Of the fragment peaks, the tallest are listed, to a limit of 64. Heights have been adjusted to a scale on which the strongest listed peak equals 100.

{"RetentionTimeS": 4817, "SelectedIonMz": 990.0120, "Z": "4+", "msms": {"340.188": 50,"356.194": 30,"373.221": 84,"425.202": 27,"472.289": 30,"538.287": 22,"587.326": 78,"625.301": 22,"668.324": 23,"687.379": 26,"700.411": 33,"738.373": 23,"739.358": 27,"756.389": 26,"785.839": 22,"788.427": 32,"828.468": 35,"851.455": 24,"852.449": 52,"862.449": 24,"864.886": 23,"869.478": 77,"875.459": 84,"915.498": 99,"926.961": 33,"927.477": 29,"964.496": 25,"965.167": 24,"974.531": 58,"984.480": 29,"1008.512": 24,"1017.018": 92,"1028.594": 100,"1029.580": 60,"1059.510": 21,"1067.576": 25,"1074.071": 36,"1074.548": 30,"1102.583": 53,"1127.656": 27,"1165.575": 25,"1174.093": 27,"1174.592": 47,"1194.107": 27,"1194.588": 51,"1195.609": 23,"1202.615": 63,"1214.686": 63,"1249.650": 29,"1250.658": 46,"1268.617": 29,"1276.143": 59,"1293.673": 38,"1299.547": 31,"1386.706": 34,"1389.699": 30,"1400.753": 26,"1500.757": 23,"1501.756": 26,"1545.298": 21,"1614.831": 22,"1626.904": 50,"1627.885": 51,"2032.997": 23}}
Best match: LIATENNLPTPEIFGSNIYQQLNHFQVSTSQVPTR, firm
Modifications: none; Formula: C176H274N48O56; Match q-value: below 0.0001; Neutral mass: 3956.019 Da; Residues the ladder does not order: L1-N7, P9-T10, P11-E12, S16-I18, Y19-L22, S30-Q31, P33-R35
What each peak is: 340.188 int(PEI), 356.194 y_3-NH3, 373.221 y_3, 425.202 int(PTPE), 472.289 y_4, 538.287 int(PTPEI), 687.379 y_6, 738.373 b_7-H2O, 739.358 b_7-NH3, 756.389 b_7, 788.427 y_7, 851.455 b_8-H2O, 852.449 b_8-NH3, 862.449 y_15-H2O++, 869.478 b_8, 875.459 y_8, 926.961 y_16-NH3++, 974.531 y_9, 1008.512 y_17-NH3++, 1017.018 y_17++, 1067.576 b_10, 1102.583 y_10, 1165.575 y_20-NH3++, 1174.093 y_20++, 1174.592 y_20++ isotope, 1194.107 y_21-NH3++, 1202.615 y_21++, 1249.650 y_11, 1276.143 y_22++, 1293.673 b_12, 1386.706 y_12, 1500.757 y_13, 1501.756 y_13 isotope, 2032.997 y_17

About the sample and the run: Cleaved with trypsin. Method used for fragmentation: HCD.